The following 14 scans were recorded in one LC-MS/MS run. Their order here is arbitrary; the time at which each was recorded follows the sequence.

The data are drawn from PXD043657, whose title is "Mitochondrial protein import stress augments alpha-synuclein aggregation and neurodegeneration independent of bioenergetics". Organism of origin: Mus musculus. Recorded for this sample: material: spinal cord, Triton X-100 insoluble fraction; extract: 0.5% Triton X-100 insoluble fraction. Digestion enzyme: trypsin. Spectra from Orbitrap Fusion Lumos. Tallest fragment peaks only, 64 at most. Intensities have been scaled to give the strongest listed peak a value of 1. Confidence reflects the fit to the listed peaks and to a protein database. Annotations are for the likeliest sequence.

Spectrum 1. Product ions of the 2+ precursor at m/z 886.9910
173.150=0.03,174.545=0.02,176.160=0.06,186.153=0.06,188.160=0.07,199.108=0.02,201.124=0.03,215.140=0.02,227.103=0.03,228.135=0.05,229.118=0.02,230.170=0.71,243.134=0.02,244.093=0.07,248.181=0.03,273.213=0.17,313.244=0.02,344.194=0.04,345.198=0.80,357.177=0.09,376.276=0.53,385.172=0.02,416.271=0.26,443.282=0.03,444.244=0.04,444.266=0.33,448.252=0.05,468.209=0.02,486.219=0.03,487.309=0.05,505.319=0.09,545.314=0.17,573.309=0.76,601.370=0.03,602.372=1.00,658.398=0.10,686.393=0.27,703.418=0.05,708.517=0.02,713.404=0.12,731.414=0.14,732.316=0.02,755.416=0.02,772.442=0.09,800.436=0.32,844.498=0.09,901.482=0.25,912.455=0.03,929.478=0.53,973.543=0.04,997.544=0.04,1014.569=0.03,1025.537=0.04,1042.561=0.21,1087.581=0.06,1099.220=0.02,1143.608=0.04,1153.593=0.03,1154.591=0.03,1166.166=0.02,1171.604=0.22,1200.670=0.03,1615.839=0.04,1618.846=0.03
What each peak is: 376.276 is y(1), 505.319 is y(2), 602.372 is y(3), 731.414 is y(4), 844.498 is y(5), 973.543 is y(6), 1087.581 is y(7), 1200.670 is y(8), 345.198 is b(1), 444.266 is b(2), 573.309 is b(3), 686.393 is b(4), 800.436 is b(5), 929.478 is b(6), 1042.561 is b(7), 1171.604 is b(8), 487.309 is y(2)-18, 713.404 is y(4)-18, 912.455 is b(6)-17, 1025.537 is b(7)-17, 1153.593 is b(8)-18, 416.271 is a(2), 545.314 is a(3), 658.398 is a(4), 772.442 is a(5), 901.482 is a(6), 1014.569 is a(7), 1143.608 is a(8), 199.108 is internal-EP-28, 201.124 is internal-VE-28, 215.140 is internal-EL-28, 227.103 is internal-EP, 228.135 is internal-LN, 229.118 is internal-VE, 243.134 is internal-EL, 244.093 is internal-NE, 357.177 is internal-ELN, 486.219 is internal-ELNE, 230.170 is tag ion, 1154.591 is b(8)-18 iso1
Matches:
1) (tmt)-DVELNELEPEK(tmt)	99%
Retention time: 93.5 min

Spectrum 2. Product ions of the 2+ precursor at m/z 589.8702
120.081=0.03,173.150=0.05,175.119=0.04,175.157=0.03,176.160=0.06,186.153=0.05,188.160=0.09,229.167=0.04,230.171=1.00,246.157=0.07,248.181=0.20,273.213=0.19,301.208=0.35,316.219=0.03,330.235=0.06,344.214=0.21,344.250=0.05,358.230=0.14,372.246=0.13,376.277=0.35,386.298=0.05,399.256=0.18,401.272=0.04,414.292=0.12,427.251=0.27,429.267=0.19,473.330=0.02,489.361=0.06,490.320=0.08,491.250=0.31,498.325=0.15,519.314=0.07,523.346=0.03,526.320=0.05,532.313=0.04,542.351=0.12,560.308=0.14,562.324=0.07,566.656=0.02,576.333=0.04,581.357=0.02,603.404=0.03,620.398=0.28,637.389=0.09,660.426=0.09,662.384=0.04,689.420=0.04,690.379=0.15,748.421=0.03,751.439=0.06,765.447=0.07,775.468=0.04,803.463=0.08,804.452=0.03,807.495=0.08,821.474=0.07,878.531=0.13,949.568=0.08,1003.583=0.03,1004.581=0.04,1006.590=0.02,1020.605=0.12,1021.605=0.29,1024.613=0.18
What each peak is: 376.277 is y(1), 489.361 is y(2), 603.404 is y(3), 660.426 is y(4), 807.495 is y(5), 878.531 is y(6), 301.208 is b(1), 372.246 is b(2), 519.314 is b(3), 576.333 is b(4), 690.379 is b(5), 803.463 is b(6), 273.213 is a(1), 344.250 is a(2), 662.384 is a(5), 775.468 is a(6), 581.357 is prec-17^2, 120.081 is immonium F, 230.171 is tag ion
Matches:
1) (tmt)-AAFGNIK(tmt)	99%
Retention time: 65.8 min

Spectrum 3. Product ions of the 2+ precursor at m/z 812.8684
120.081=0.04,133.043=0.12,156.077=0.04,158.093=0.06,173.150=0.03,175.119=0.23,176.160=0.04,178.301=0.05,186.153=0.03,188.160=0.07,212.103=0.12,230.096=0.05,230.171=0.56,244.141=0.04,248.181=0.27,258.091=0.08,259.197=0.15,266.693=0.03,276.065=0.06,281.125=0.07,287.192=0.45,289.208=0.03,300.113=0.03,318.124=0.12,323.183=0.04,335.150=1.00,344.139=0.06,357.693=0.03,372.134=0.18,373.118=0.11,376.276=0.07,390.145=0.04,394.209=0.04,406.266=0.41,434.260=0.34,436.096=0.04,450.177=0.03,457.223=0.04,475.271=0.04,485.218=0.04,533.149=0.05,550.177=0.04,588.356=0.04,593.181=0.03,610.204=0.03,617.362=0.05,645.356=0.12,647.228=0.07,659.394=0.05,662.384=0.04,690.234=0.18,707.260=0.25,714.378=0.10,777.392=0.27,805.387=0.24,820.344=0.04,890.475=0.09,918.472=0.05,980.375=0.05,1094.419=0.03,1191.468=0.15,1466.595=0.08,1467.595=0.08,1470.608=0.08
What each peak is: 175.119 is y(1), 335.150 is y(2), 450.177 is y(3), 610.204 is y(4), 707.260 is y(5), 820.344 is y(6), 980.375 is y(7), 1094.419 is y(8), 1191.468 is y(9), 287.192 is b(1), 434.260 is b(2), 645.356 is b(4), 805.387 is b(5), 918.472 is b(6), 158.093 is y(1)-17, 318.124 is y(2)-17, 593.181 is y(4)-17, 690.234 is y(5)-17, 259.197 is a(1), 406.266 is a(2), 617.362 is a(4), 777.392 is a(5), 890.475 is a(6), 212.103 is internal-PN, 230.096 is internal-PC(cam)-28, 258.091 is internal-PC(cam), 276.065 is internal-C(cam)D, 372.134 is internal-PNC(cam), 373.118 is internal-PC(cam)D, 436.096 is internal-C(cam)DC(cam), 485.218 is internal-PNC(cam)I, 533.149 is internal-PC(cam)DC(cam), 120.081 is immonium F, 133.043 is immonium C(cam), 230.171 is tag ion
Matches:
1) (tmt)-GFPNC(cam)IPC(cam)DC(cam)R	99%
Retention time: 73.5 min

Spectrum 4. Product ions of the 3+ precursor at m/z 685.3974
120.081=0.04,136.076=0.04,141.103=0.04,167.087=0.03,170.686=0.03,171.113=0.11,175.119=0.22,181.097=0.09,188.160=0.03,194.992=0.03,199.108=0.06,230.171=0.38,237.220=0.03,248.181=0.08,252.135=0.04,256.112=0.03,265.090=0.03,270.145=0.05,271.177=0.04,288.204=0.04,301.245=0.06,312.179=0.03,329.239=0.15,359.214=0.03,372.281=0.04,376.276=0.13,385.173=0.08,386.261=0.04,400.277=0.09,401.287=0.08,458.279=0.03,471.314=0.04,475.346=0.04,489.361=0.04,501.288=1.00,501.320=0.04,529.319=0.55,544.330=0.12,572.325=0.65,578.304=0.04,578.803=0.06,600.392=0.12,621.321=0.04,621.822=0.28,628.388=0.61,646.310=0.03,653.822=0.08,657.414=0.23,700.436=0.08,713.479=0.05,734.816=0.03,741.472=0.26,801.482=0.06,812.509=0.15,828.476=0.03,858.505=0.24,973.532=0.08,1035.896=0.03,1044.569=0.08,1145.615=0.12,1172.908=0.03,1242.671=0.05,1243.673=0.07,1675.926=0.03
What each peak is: 175.119 is y(1), 288.204 is y(2), 401.287 is y(3), 700.436 is y(6), 801.482 is y(7), 858.505 is y(8), 973.532 is y(9), 1044.569 is y(10), 1145.615 is y(11), 1242.671 is y(12), 329.239 is b(1), 400.277 is b(2), 529.319 is b(3), 628.388 is b(4), 741.472 is b(5), 812.509 is b(6), 271.177 is y(2)-17, 301.245 is a(1), 372.281 is a(2), 501.320 is a(3), 600.392 is a(4), 713.479 is a(5), 171.113 is internal-AV, 181.097 is internal-PT-18, 199.108 is internal-PT, 252.135 is internal-APT-18, 270.145 is internal-APT, 385.173 is internal-PTAD, 230.171 is tag ion, 1243.673 is y(12) iso1
Matches:
1) (tmt)-VAEVIAPTADGTAVELIR	99%
Retention time: 106.9 min

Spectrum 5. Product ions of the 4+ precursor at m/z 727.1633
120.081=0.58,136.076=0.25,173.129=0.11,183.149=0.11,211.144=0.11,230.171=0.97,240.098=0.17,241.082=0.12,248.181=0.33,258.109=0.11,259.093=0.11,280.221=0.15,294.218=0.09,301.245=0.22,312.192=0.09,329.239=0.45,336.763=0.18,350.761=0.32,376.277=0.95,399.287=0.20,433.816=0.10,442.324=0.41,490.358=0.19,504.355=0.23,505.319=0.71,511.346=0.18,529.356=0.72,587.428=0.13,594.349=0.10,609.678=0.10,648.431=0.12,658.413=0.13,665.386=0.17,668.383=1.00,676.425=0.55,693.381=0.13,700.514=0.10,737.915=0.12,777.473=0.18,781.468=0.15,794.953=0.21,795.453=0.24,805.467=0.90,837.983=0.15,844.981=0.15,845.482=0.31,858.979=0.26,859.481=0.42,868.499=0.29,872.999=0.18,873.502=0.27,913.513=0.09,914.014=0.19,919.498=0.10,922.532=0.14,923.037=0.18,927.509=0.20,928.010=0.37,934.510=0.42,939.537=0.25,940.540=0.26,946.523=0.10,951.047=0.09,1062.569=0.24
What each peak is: 376.277 is y(1), 505.319 is y(2), 668.383 is y(3), 781.468 is y(4), 868.499 is y(5), 939.537 is y(6), 872.999 is y(13)^2, 922.532 is y(14)^2, 329.239 is b(1), 442.324 is b(2), 529.356 is b(3), 676.425 is b(4), 805.467 is b(5), 934.510 is b(6), 1062.569 is b(7), 794.953 is b(12)^2, 858.979 is b(13)^2, 927.509 is b(14)^2, 914.014 is y(14)-17^2, 511.346 is b(3)-18, 658.413 is b(4)-18, 301.245 is a(1), 648.431 is a(4), 777.473 is a(5), 240.098 is internal-EQ-18, 241.082 is internal-EE-18, 258.109 is internal-EQ, 259.093 is internal-EE, 120.081 is immonium F, 136.076 is immonium Y, 230.171 is tag ion, 795.453 is b(12)^2 iso1, 859.481 is b(13)^2 iso1, 873.502 is y(13)^2 iso1, 923.037 is y(14)^2 iso1, 928.010 is b(14)^2 iso1, 940.540 is y(6) iso1
Matches:
1) (tmt)-VISFEEQVASIRQHLASIYEK(tmt)	99%
Retention time: 123.6 min

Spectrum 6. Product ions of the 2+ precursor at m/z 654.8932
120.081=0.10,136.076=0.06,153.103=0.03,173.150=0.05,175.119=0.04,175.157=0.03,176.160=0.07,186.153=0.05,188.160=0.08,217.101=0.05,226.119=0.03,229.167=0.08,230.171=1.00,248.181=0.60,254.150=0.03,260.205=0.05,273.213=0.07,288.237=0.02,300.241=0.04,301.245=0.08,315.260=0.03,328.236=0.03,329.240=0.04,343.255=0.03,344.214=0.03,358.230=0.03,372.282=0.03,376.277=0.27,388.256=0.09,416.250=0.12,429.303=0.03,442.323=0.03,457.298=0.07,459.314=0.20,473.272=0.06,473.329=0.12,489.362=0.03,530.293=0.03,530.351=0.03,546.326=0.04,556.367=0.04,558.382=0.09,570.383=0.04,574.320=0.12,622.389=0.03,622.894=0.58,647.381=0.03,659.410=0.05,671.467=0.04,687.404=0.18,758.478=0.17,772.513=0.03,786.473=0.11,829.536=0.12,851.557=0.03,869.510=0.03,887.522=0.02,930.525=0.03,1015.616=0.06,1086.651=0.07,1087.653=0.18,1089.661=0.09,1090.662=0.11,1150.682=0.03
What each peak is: 376.277 is y(1), 416.250 is b(1), 473.272 is b(2), 574.320 is b(3), 687.404 is b(4), 786.473 is b(5), 459.314 is y(2)-64, 558.382 is y(3)-64, 671.467 is y(4)-64, 772.513 is y(5)-64, 829.536 is y(6)-64, 869.510 is b(6)-64, 388.256 is a(1), 546.326 is a(3), 659.410 is a(4), 758.478 is a(5), 622.894 is prec-64^2, 230.171 is tag ion
Matches:
1) (tmt)-WGTLVM(ox)K(tmt)	99%
Retention time: 83.0 min

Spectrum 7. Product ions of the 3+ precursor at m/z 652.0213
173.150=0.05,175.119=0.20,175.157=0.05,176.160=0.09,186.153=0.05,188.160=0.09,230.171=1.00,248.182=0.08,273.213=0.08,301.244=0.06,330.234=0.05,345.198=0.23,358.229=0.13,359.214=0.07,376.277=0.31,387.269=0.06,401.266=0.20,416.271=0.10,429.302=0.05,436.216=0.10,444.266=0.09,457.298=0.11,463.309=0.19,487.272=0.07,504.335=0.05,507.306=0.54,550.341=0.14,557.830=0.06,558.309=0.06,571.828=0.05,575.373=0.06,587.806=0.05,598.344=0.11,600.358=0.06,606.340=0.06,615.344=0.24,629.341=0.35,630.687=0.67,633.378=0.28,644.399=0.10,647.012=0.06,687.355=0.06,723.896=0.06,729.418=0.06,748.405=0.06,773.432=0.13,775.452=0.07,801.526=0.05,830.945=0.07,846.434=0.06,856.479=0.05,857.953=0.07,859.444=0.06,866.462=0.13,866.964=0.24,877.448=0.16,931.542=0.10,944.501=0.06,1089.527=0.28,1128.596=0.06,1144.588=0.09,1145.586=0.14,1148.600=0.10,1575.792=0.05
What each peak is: 376.277 is y(1), 463.309 is y(2), 550.341 is y(3), 345.198 is b(1), 444.266 is b(2), 801.526 is b(3), 401.266 is b(3)^2, 507.306 is b(5)^2, 571.828 is b(6)^2, 629.341 is b(7)^2, 633.378 is y(4)-64, 748.405 is y(5)-64, 877.448 is y(6)-64, 1089.527 is y(8)-64, 416.271 is a(2), 630.687 is prec-64^3, 230.171 is tag ion
Matches:
1) (tmt)-DVK(tmt)PDEDM(ox)SSK(tmt)	99%
Retention time: 47.3 min

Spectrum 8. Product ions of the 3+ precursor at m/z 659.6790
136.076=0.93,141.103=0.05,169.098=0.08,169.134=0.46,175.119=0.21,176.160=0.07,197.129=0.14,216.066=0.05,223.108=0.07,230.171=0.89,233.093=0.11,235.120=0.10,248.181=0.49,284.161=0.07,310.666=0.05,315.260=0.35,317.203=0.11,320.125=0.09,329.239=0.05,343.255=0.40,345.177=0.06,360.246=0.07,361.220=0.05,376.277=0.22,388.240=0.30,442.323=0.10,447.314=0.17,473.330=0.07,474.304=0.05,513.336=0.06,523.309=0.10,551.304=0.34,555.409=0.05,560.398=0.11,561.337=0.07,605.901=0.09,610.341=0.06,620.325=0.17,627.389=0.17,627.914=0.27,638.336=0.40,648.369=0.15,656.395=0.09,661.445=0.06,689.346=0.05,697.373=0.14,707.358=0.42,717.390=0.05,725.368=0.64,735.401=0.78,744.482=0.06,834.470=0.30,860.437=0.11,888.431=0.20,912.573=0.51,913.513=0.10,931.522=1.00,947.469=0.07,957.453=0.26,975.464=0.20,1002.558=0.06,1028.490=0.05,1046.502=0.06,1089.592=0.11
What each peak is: 175.119 is y(1), 361.220 is y(3), 474.304 is y(4), 561.337 is y(5), 648.369 is y(6), 735.401 is y(7), 834.470 is y(8), 931.522 is y(9), 1002.558 is y(10), 1089.592 is y(11), 317.203 is b(1), 388.240 is b(2), 551.304 is b(3), 638.336 is b(4), 725.368 is b(5), 888.431 is b(6), 975.464 is b(7), 1046.502 is b(8), 717.390 is y(7)-18, 913.513 is y(9)-18, 620.325 is b(4)-18, 707.358 is b(5)-18, 957.453 is b(7)-18, 1028.490 is b(8)-18, 360.246 is a(2), 523.309 is a(3), 610.341 is a(4), 697.373 is a(5), 860.437 is a(6), 947.469 is a(7), 141.103 is internal-AP-28, 169.098 is internal-AP, 169.134 is internal-PV-28, 197.129 is internal-PV, 284.161 is internal-PVS, 136.076 is immonium Y, 230.171 is tag ion
Matches:
1) (tmt)-SAYSSYSAPVSSSLSVR	99%
Retention time: 68.9 min

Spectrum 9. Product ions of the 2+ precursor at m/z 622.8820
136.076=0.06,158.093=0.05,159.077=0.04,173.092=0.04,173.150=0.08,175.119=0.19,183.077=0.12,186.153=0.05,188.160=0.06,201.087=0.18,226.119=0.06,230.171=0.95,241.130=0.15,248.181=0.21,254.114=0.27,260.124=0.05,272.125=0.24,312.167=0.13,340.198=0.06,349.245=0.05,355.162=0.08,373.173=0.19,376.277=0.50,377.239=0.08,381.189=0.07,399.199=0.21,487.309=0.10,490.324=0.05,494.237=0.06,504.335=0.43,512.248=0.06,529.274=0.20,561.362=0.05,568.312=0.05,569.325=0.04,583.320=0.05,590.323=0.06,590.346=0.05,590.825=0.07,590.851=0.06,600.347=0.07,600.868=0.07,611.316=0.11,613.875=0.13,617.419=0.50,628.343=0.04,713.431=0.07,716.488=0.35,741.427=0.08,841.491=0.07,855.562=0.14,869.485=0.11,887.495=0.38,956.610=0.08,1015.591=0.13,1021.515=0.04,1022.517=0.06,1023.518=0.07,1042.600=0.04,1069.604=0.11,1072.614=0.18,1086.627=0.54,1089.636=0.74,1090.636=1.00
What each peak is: 376.277 is y(1), 504.335 is y(2), 617.419 is y(3), 716.488 is y(4), 201.087 is b(2), 272.125 is b(3), 373.173 is b(4), 529.274 is b(5), 628.343 is b(6), 741.427 is b(7), 869.485 is b(8), 487.309 is y(2)-17, 855.562 is y(5)-17, 956.610 is y(6)-17, 183.077 is b(2)-18, 254.114 is b(3)-18, 355.162 is b(4)-18, 512.248 is b(5)-17, 611.316 is b(6)-17, 173.092 is a(2), 600.347 is a(6), 713.431 is a(7), 841.491 is a(8), 613.875 is prec-18^2, 260.124 is internal-SAT, 230.171 is tag ion
Matches:
1) (ac)-ASATRVIQK(tmt)	99%
Retention time: 51.9 min

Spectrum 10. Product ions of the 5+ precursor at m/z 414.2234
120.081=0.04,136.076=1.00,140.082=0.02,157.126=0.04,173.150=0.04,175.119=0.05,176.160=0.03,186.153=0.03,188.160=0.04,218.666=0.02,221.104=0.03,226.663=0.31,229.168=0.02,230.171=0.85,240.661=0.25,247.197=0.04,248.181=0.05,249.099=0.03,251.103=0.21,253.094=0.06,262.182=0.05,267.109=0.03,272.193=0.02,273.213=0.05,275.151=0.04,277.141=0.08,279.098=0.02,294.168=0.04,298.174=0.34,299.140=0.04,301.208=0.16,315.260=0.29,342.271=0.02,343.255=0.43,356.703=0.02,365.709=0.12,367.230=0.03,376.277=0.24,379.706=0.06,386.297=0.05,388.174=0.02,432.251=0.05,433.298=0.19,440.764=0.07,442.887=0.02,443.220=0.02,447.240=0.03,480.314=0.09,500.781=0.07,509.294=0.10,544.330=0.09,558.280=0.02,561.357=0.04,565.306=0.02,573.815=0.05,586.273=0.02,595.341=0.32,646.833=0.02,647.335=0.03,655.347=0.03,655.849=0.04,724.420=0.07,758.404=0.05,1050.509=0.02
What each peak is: 376.277 is y(1), 433.298 is y(2), 561.357 is y(3), 724.420 is y(4), 440.764 is y(5)^2, 509.294 is y(6)^2, 573.815 is y(7)^2, 655.347 is y(8)^2, 343.255 is b(1), 480.314 is b(2), 240.661 is b(2)^2, 595.341 is b(3), 298.174 is b(3)^2, 758.404 is b(4), 379.706 is b(4)^2, 1050.509 is b(6), 544.330 is y(3)-17, 432.251 is y(5)-17^2, 500.781 is y(6)-17^2, 565.306 is y(7)-17^2, 646.833 is y(8)-17^2, 315.260 is a(1), 249.099 is internal-EH-18, 251.103 is internal-DY-28, 253.094 is internal-HD, 267.109 is internal-EH, 279.098 is internal-DY, 294.168 is internal-HR, 586.273 is internal-YEHR, 136.076 is immonium Y, 230.171 is tag ion, 647.335 is y(8)-17^2 iso1, 655.849 is y(8)^2 iso1
Matches:
1) (tmt)-IHDYYEHRYQGK(tmt)	99%
Retention time: 46.6 min

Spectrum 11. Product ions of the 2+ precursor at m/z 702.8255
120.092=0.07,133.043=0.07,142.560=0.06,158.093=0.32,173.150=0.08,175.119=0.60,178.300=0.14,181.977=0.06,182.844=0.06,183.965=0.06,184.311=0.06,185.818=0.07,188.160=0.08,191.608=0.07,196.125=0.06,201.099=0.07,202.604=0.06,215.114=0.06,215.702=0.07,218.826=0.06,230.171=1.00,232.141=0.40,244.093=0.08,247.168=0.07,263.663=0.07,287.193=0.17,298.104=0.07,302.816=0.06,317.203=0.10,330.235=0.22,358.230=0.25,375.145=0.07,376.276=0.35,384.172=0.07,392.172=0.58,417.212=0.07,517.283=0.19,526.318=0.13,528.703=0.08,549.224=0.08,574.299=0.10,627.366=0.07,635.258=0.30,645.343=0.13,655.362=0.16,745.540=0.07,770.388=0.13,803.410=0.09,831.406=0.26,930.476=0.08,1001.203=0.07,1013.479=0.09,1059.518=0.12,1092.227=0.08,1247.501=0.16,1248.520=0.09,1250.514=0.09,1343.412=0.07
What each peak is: 175.119 is y(1), 232.141 is y(2), 392.172 is y(3), 635.258 is y(5), 287.193 is b(1), 358.230 is b(2), 526.318 is b(4), 655.362 is b(5), 770.388 is b(6), 1013.479 is b(8), 158.093 is y(1)-17, 215.114 is y(2)-17, 375.145 is y(3)-17, 330.235 is a(2), 627.366 is a(5), 244.093 is internal-DQ, 133.043 is immonium C(cam), 230.171 is tag ion
Matches:
1) (tmt)-GAPAEDQDC(cam)GR	99%
Looks chimeric with: (tmt)-SAEQGEVENGR (2+), giving 517.283 is b(3), 574.299 is y(5), 645.343 is b(4), 831.406 is b(6), 930.476 is b(7), 1059.518 is b(8)
Retention time: 16.1 min

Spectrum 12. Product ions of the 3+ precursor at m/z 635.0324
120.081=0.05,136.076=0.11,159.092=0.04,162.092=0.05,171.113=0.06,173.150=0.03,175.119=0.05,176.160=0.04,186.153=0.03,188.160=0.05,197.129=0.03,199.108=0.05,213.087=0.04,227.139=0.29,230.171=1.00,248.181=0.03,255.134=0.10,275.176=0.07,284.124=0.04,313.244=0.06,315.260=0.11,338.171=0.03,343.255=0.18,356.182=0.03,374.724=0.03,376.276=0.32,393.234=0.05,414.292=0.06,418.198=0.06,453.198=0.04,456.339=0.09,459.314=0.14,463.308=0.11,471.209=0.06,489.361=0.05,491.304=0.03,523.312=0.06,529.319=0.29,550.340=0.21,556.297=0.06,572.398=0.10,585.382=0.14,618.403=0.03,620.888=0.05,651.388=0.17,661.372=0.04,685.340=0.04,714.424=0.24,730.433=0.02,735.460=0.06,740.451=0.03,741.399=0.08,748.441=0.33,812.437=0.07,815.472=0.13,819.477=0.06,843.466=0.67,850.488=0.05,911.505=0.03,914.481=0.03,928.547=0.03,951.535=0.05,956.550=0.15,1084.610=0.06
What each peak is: 376.276 is y(1), 463.308 is y(2), 550.340 is y(3), 651.388 is y(4), 748.441 is y(5), 374.724 is y(5)^2, 819.477 is y(6), 343.255 is b(1), 456.339 is b(2), 585.382 is b(3), 714.424 is b(4), 843.466 is b(5), 956.550 is b(6), 1084.610 is b(7), 730.433 is y(5)-18, 315.260 is a(1), 815.472 is a(5), 171.113 is internal-PT-28, 199.108 is internal-PT, 230.171 is tag ion
Matches:
1) (tmt)-LLEEEIQAPTSSK(tmt)	99%
Retention time: 93.1 min

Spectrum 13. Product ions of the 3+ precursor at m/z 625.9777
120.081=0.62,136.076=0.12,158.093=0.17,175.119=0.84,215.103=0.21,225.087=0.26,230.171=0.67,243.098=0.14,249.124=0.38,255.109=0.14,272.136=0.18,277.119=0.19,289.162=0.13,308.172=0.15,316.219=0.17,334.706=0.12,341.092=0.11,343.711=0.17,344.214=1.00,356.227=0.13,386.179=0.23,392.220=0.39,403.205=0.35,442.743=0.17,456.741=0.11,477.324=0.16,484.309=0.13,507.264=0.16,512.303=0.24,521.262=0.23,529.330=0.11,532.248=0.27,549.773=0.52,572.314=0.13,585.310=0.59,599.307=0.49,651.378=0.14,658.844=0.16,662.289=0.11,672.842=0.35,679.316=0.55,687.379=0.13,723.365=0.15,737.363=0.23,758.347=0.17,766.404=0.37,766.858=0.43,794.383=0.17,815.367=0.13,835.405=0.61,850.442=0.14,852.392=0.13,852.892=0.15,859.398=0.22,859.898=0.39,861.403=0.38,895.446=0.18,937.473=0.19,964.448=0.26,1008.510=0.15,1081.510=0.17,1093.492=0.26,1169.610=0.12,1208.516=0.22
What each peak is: 175.119 is y(1), 289.162 is y(2), 403.205 is y(3), 532.248 is y(4), 679.316 is y(5), 835.405 is y(7), 964.448 is y(8), 1093.492 is y(9), 1208.516 is y(10), 766.858 is y(13)^2, 344.214 is b(1), 512.303 is b(3), 334.706 is b(4)^2, 392.220 is b(5)^2, 456.741 is b(6)^2, 521.262 is b(7)^2, 549.773 is b(8)^2, 599.307 is b(9)^2, 672.842 is b(10)^2, 737.363 is b(11)^2, 794.383 is b(12)^2, 158.093 is y(1)-17, 272.136 is y(2)-17, 386.179 is y(3)-17, 662.289 is y(5)-17, 758.347 is y(13)-17^2, 651.378 is b(4)-17, 766.404 is b(5)-17, 895.446 is b(6)-17, 1081.510 is b(8)-17, 316.219 is a(1), 484.309 is a(3), 249.124 is internal-FE-28, 277.119 is internal-FE, 120.081 is immonium F, 230.171 is tag ion
Matches:
1) (tmt)-NPARDEEGVFENNR	99%
Retention time: 49.5 min

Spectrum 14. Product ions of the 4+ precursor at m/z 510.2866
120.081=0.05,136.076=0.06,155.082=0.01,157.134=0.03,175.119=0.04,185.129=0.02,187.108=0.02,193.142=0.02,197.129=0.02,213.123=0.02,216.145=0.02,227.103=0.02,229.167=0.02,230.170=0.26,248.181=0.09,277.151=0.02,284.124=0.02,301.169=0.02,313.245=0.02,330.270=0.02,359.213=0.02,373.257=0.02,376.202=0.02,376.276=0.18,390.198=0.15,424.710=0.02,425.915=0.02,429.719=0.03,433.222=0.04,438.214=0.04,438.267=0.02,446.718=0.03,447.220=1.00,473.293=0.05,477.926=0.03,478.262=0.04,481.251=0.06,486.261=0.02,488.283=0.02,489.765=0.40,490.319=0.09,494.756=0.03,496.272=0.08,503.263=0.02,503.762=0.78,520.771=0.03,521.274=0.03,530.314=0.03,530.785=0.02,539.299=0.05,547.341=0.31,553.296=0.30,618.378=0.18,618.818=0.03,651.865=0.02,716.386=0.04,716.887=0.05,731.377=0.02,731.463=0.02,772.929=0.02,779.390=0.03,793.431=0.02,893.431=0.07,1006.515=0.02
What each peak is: 376.276 is y(1), 490.319 is y(2), 547.341 is y(3), 618.378 is y(4), 731.463 is y(5), 359.213 is b(1), 496.272 is b(2), 553.296 is b(3), 277.151 is b(3)^2, 779.390 is b(5), 390.198 is b(5)^2, 893.431 is b(6), 447.220 is b(6)^2, 1006.515 is b(7), 503.762 is b(7)^2, 618.818 is b(9)^2, 473.293 is y(2)-17, 530.314 is y(3)-17, 478.262 is b(2)-18, 438.214 is b(6)-18^2, 494.756 is b(7)-18^2, 155.082 is internal-GP, 157.134 is internal-AI-28, 185.129 is internal-AI, 227.103 is internal-PE, 284.124 is internal-GPE, 230.170 is tag ion
Matches:
1) (tmt)-EHGPENIVMAIAGNK(tmt)	99%
Retention time: 98.0 min